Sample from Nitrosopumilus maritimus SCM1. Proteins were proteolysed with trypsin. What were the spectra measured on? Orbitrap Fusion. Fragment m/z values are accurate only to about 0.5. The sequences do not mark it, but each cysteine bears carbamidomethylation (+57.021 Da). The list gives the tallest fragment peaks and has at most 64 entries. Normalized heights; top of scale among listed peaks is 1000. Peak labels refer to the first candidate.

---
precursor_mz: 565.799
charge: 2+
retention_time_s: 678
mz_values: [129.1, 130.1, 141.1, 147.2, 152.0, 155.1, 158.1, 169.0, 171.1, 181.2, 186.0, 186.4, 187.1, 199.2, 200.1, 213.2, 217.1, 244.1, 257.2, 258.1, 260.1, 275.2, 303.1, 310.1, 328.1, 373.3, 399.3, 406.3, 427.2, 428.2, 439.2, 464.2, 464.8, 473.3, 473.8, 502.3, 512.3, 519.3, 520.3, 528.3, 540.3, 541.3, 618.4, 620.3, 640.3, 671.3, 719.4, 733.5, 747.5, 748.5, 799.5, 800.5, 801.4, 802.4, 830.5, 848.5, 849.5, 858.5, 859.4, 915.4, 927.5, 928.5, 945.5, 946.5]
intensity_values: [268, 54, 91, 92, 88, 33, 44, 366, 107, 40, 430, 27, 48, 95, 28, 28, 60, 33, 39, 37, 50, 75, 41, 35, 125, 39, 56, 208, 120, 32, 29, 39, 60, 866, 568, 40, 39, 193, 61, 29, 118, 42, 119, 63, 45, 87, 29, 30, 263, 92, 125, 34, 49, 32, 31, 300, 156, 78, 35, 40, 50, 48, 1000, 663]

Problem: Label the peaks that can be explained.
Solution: y1 at 147.2, y2 at 275.2, y3 at 406.3, y4 at 519.3, y5 at 618.4, y6 at 747.5, y7 at 848.5, y8 at 945.5, y8(2+) at 473.3, b2 at 186.0, y1-H2O at 129.1, y2-H2O at 257.2, y4-NH3 at 502.3, y7-H2O at 830.5, y8-H2O at 927.5, b2-NH3 at 169.0, a2 at 158.1, y4 13C at 520.3, y6 13C at 748.5, y7 13C at 849.5, y8 13C at 946.5

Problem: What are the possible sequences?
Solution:
#1 GQPTEVIMQK	almost certain, 99%

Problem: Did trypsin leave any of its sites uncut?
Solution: Zero missed sites.

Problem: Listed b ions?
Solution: b2.

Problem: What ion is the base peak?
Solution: The ion y8 accounts for m/z 945.5: the last 8 residues (PTEVIMQK), charge 1+.

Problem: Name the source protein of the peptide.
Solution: DUF7482 domain-containing protein (Nmar_1753, A9A2X2), residues 152 to 161.